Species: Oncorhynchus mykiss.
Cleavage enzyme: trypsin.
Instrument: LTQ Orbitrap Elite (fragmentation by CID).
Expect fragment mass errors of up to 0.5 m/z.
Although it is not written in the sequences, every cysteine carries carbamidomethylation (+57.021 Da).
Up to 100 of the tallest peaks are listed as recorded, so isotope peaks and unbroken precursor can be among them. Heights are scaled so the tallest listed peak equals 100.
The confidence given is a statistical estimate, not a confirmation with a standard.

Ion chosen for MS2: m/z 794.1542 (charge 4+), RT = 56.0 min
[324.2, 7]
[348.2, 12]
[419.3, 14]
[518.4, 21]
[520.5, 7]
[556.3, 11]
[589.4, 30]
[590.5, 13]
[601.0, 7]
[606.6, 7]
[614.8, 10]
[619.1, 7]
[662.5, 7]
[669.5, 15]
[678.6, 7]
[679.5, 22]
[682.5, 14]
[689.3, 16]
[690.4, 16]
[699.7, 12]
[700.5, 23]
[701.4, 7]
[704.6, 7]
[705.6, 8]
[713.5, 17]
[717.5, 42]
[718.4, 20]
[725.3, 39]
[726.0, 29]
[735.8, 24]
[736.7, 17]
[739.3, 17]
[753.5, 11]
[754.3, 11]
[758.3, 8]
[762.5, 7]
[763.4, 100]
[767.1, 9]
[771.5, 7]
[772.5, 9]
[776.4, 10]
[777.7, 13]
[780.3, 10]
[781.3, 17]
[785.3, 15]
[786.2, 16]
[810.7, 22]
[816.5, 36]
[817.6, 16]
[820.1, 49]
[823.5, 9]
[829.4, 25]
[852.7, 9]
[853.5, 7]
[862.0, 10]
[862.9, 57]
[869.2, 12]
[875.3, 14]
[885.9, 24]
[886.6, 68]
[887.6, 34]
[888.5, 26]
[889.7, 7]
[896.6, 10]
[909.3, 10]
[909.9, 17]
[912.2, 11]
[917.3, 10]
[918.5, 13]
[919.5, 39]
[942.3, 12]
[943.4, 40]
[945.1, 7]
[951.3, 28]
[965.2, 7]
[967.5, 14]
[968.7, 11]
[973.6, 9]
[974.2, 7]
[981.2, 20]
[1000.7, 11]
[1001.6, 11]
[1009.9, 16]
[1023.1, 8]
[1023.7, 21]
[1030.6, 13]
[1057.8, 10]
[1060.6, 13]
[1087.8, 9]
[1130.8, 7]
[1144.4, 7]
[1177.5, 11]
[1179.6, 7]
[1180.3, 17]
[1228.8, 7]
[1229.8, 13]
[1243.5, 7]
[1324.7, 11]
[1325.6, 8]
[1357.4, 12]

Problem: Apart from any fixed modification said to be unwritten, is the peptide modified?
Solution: No, none to report.

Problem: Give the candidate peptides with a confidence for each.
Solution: YCVEHPNCPAELVKPIHELAVQAVANSK (very strong)

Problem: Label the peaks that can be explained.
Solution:
324.2	b2
348.2	y3
419.3	y4
518.4	y5
589.4	y6
590.5	y6 M+1
614.8	b10(2+)
679.5	b11(2+)
689.3	b5
700.5	y7-NH3
701.4	y7-NH3 M+1
705.6	y20(3+)
717.5	y7
718.4	y7 M+1
725.3	b18(3+)
739.3	y14(2+)
763.4	b19(3+)
816.5	y8
817.6	y8 M+1
820.1	b21(3+)
852.7	y16(2+)
862.9	b22(3+)
887.6	y9
909.3	y17(2+)
919.5	b24(3+)
973.6	y18(2+)
1000.7	y10
1023.1	b17(2+)
1057.8	y20(2+)
1060.6	b8
1087.8	b18(2+)
1144.4	b19(2+)
1179.6	b20(2+)
1243.5	y23(2+)

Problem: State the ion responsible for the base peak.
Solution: The ion at m/z 763.4 is b19(3+), corresponding to the first 19 residues (YCVEHPNCPAELVKPIHEL), charge 3+.

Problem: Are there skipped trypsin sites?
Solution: Zero missed sites.

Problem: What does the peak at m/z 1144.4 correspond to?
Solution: The signal at m/z 1144.4 is annotated b19(2+): the first 19 residues (YCVEHPNCPAELVKPIHEL), charge 2+.